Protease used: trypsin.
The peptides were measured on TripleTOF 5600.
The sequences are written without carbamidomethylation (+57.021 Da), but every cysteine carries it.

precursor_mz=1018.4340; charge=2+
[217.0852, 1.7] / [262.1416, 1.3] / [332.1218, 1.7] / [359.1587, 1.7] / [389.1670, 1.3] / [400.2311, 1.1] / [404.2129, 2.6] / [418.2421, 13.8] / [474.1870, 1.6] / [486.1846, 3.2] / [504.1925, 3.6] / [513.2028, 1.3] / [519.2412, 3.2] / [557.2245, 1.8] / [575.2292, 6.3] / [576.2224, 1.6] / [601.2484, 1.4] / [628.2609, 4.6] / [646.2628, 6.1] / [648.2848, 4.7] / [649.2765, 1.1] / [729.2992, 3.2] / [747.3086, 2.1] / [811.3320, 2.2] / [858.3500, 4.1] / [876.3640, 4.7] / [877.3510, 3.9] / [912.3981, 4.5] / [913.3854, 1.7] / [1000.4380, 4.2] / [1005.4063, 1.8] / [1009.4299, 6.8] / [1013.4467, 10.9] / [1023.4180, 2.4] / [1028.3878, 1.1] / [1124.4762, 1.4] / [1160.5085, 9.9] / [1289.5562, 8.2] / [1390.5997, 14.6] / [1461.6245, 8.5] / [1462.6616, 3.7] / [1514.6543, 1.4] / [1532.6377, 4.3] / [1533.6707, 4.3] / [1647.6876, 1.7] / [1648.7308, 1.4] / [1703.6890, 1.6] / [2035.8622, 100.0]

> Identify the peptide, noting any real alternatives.
* ATDTDAATEFTTYEDAADK - 0.99

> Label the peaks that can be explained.
y2 (262.1416) | y4 (404.2129) | y5 (519.2412) | y6 (648.2848) | y7 (811.3320) | y8 (912.3981) | y9 (1013.4467) | y10 (1160.5085) | y11 (1289.5562) | y12 (1390.5997) | y13 (1461.6245) | y15 (1647.6876) | b4 (389.1670) | b5 (504.1925) | b6 (575.2292) | b7 (646.2628) | b8 (747.3086) | b9 (876.3640) | b10 (1023.4180) | b11 (1124.4762) | b16 (1703.6890) | y14-H2O (1514.6543) | b5-H2O (486.1846) | b6-H2O (557.2245) | b7-H2O (628.2609) | b8-H2O (729.2992) | b9-H2O (858.3500) | b10-H2O (1005.4063) | prec-H2O++ (1009.4299) | prec (2035.8622)

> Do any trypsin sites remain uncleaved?
No site was missed.

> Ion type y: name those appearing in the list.
y2, y4, y5, y6, y7, y8, y9, y10, y11, y12, y13 and y15.

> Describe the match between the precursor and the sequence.
The m/z calculates to 1018.4344, so the error is -0.4 ppm.

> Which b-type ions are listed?
b4, b5, b6, b7, b8, b9, b10, b11 and b16.